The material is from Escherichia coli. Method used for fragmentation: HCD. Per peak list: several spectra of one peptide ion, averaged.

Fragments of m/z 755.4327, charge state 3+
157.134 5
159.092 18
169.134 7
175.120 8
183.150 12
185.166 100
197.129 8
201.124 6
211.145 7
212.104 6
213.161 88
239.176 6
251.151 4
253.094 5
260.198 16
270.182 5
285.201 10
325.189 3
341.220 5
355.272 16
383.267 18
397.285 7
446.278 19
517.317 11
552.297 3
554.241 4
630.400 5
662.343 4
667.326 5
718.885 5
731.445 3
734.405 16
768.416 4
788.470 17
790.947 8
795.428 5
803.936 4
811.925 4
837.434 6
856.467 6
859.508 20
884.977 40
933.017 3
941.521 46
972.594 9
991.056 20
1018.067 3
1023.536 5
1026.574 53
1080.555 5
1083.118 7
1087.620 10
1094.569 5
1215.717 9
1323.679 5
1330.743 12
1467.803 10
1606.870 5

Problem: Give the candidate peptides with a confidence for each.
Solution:
1) VLAVIGMLHDKDIAGTLAWLK - 0.99

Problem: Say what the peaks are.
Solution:
159.092	imm W
185.166	a(2)
213.161	b(2)
251.151	int(LH)
253.094	int(HD)
260.198	y(2)
270.182	int(VIG)
341.220	int(AVIG)
355.272	a(4)
383.267	b(4)
397.285	int(LAVI)
446.278	y(3)
517.317	y(4)
630.400	y(5)
731.445	y(6)
734.405	y(13)^2
788.470	y(7)
790.947	y(14)^2
856.467	y(15)^2
859.508	y(8)
884.977	y(16)^2
941.521	y(17)^2
972.594	y(9)
991.056	y(18)^2
1018.067	y(19)-17^2
1026.574	y(19)^2
1083.118	y(20)^2
1087.620	y(10)
1215.717	y(11)
1330.743	y(12)
1467.803	y(13)

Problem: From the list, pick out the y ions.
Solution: y2, y3, y4, y5, y6, y7, y8, y9, y10, y11, y12, y13, y14, y15, y16, y17, y18, y19 and y20.

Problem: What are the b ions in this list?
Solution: b2 and b4.

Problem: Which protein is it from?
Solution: Dihydrofolate synthase/folylpolyglutamate synthase (folC, P08192), residues 326 to 346.

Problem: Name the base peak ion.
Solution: The identity of the m/z 185.166 peak is a(2): the first 2 residues (VL), charge 1+, minus CO.